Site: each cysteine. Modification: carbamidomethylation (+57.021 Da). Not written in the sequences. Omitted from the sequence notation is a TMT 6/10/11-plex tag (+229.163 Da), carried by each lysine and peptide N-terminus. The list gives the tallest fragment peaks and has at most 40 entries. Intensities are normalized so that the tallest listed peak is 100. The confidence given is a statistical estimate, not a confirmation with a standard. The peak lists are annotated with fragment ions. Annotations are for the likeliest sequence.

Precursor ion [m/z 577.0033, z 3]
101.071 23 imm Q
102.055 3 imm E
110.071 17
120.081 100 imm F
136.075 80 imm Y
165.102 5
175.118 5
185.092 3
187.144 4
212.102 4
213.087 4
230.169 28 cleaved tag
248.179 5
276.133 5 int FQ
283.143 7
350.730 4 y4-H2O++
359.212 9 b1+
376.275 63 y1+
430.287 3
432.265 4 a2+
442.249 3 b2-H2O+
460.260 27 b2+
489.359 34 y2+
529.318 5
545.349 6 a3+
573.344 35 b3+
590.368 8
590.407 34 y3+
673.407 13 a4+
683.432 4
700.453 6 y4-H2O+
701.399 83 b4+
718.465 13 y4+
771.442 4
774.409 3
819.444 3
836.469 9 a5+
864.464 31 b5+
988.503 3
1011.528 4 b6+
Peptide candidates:
1) ETLQYFQTLK (99%)
Molecular formula: C75[13C]8H131N15[15N]2O22; Monoisotopic mass: 1727.9864 Da; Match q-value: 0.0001; Protein: Geranylgeranyl transferase type-2 subunit alpha (RABGGTA, Q92696); Position in protein: 403-412; Taxon: Homo sapiens; Order taken from the database: none

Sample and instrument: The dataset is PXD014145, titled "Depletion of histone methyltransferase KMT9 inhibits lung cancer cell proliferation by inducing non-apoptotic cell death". Organism of origin: Homo sapiens. The sample: strain: A549; material: cells; time: 3 days after transfection; medium: DMEM with 10% fetal calf serum; mixed conditions: siControl and siKMT9alpha knock-down, 4 replicates each. The peptides result from digestion with trypsin. Spectra were recorded on Q Exactive using HCD fragmentation.